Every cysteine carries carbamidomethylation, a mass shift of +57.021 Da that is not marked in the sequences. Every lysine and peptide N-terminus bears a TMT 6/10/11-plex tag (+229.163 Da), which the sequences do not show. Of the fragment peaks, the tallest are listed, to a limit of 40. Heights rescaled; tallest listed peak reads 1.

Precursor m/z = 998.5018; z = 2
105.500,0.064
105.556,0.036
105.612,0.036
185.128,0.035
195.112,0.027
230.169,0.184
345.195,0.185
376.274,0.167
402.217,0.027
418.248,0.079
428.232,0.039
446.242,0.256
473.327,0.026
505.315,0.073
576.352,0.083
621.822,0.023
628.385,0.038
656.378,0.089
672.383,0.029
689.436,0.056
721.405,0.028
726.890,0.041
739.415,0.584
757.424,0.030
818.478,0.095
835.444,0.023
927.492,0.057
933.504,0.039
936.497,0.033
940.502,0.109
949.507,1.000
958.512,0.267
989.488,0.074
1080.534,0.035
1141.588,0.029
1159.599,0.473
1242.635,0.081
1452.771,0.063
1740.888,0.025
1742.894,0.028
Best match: DTPLT[Phospho]PEDELAEK
Estimated confidence: 0.99
Mods: phosphorylation on T5 | Elemental formula: C78[13C]8H141N16[15N]2O33P | Explained intensity: 82% | Backbone bonds with an ion: 10 of 12 | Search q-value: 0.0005 | Protein match: Eukaryotic translation initiation factor 3 subunit J-A (eif3ja, Q7SXU0) | Protein's organism: Danio rerio | Measured neutral mass: 1994.989 Da | Order taken from the database: P3-L4, P6-E7
Labelled peaks: internal LA = 185.128 | intact tag = 230.169 | b1 = 345.195 | y1 = 376.274 | a2 = 418.248 | b2-H2O = 428.232 | b2 = 446.242 | y2 = 505.315 | y3 = 576.352 | y9-H3PO4++ = 621.822 | a4 = 628.385 | b4 = 656.378 | y4 = 689.436 | y11-H3PO4++ = 726.890 | b5-H3PO4 = 739.415 | y5 = 818.478 | y6 = 933.504 | precursor-H3PO4++ = 949.507 | precursor-H2O++ = 989.488 | b8-H3PO4 = 1080.534 | y8-H2O = 1141.588 | y8 = 1159.599 | y9-H3PO4 = 1242.635 | y11-H3PO4 = 1452.771

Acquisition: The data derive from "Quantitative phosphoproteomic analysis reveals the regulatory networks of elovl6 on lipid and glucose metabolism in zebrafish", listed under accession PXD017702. Sample species: Danio rerio. Experimental condition: material: liver; extract: IMAC phosphopeptide enrichment; tmt mix: wild type and elovl6 knockout livers. For digestion, trypsin was used. Mass spectrometer: Q Exactive Plus. Fragmentation method: HCD.